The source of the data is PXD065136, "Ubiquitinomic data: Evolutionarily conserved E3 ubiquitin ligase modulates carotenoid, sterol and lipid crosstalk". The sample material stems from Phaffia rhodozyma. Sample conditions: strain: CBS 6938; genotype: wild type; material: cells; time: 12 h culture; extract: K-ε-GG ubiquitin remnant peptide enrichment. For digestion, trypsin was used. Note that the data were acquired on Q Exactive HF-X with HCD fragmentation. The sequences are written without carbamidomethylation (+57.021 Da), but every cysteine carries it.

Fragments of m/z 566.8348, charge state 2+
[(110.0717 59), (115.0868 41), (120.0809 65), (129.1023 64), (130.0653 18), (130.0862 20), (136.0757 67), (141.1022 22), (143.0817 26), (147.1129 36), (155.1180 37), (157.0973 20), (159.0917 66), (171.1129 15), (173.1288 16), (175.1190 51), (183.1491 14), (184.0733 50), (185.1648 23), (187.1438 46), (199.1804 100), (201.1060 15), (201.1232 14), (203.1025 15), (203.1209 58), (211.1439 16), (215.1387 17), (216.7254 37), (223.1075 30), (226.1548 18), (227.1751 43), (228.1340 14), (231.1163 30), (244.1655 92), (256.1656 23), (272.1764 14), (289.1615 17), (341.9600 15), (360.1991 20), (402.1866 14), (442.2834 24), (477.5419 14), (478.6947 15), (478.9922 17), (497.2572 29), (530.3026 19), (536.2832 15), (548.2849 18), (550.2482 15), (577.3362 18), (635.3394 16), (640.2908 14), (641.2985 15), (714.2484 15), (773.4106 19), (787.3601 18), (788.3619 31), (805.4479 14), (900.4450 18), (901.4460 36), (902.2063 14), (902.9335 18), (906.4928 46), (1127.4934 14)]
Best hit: LLTEVYGIPK
Match probability: 99%
Chemical formula: C54H89N11O15; Monoisotopic mass: 1131.6540 Da; Matched intensity: 28%; Backbone bonds with an ion: 5 of 9; Neutral mass: 1131.655 Da; Order not fixed by the main ion series: E4-V5, Y6-I8
Peaks accounted for:
[(110.0717 59) <?>, (115.0868 41) <?>, (120.0809 65) <?>, (129.1023 64) <y1-H2O>, (130.0653 18) <?>, (130.0862 20) <y1-NH3>, (136.0757 67) <Imm-Y>, (141.1022 22) <?>, (143.0817 26) <?>, (147.1129 36) <y1>, (155.1180 37) <?>, (157.0973 20) <?>, (159.0917 66) <?>, (171.1129 15) <?>, (173.1288 16) <?>, (175.1190 51) <?>, (183.1491 14) <?>, (184.0733 50) <?>, (185.1648 23) <?>, (187.1438 46) <?>, (199.1804 100) <a2>, (201.1060 15) <?>, (201.1232 14) <?>, (203.1025 15) <?>, (203.1209 58) <?>, (211.1439 16) <?>, (215.1387 17) <?>, (216.7254 37) <?>, (223.1075 30) <?>, (226.1548 18) <y2-H2O>, (227.1751 43) <b2>, (228.1340 14) <?>, (231.1163 30) <?>, (244.1655 92) <y2>, (256.1656 23) <?>, (272.1764 14) <?>, (289.1615 17) <?>, (341.9600 15) <?>, (360.1991 20) <?>, (402.1866 14) <?>, (442.2834 24) <?>, (477.5419 14) <?>, (478.6947 15) <?>, (478.9922 17) <?>, (497.2572 29) <?>, (530.3026 19) <?>, (536.2832 15) <?>, (548.2849 18) <?>, (550.2482 15) <?>, (577.3362 18) <y5>, (635.3394 16) <?>, (640.2908 14) <?>, (641.2985 15) <?>, (714.2484 15) <?>, (773.4106 19) <?>, (787.3601 18) <?>, (788.3619 31) <?>, (805.4479 14) <y7>, (900.4450 18) <?>, (901.4460 36) <?>, (902.2063 14) <?>, (902.9335 18) <?>, (906.4928 46) <y8>, (1127.4934 14) <?>]